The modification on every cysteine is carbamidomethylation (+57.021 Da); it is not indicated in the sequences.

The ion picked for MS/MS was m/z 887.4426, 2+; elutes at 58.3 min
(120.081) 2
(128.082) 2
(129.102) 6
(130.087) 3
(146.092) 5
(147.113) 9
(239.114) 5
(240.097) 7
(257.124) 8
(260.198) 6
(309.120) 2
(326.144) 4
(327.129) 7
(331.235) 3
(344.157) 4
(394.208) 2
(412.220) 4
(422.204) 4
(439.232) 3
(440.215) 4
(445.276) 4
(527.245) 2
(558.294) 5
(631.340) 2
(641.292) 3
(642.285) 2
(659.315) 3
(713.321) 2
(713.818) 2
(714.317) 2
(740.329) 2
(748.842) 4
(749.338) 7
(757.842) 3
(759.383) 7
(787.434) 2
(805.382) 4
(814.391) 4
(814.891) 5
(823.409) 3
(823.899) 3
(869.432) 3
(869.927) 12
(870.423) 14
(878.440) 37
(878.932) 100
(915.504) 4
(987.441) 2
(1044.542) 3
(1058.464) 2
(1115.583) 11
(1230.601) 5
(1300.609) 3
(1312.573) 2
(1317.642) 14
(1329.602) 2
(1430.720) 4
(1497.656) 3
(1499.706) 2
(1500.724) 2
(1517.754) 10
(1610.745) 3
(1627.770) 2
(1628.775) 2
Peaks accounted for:
y1	147.113
y2	260.198
y3	331.235
y4	445.276
y6	631.340
y7	787.434
y8	915.504
y9	1044.542
y10	1115.583
y10++	558.294
y11	1230.601
y12	1317.642
y12++	659.315
y13	1430.720
y14	1517.754
y14++	759.383
y15++	823.409
b2	257.124
b3	344.157
b9	987.441
b12	1329.602
b14++	757.842
b15	1627.770
b15++	814.391
y1-H2O	129.102
y1-NH3	130.087
y12-NH3	1300.609
y14-NH3	1500.724
y15-NH3	1628.775
y15-NH3++	814.891
b2-H2O	239.114
b2-NH3	240.097
b3-H2O	326.144
b3-NH3	327.129
b4-H2O	439.232
b4-NH3	440.215
b5-NH3	527.245
b6-H2O	641.292
b12-NH3	1312.573
b13-NH3++	713.818
b14-NH3	1497.656
b14-H2O++	748.842
b14-NH3++	749.338
b15-NH3	1610.745
b15-H2O++	805.382
prec-H2O++	878.440
prec-NH3++	878.932
b13-NH3++ isotope	714.317
What it could be:
  QQSISDAEQRGENALK | very high
Mods: none
Formula: C71H120N24O29
Precursor error: +3.0 ppm
Share of listed intensity explained: 84%
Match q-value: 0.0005
Neutral mass: 1772.871 Da
Termini: one end was not made by the enzyme

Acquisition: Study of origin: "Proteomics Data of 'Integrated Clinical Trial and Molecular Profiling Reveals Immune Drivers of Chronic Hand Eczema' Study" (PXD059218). Derived from Homo sapiens. Sample conditions: material: skin. Proteins were subjected to digestion with trypsin. Measured on Orbitrap Exploris 480 (HCD).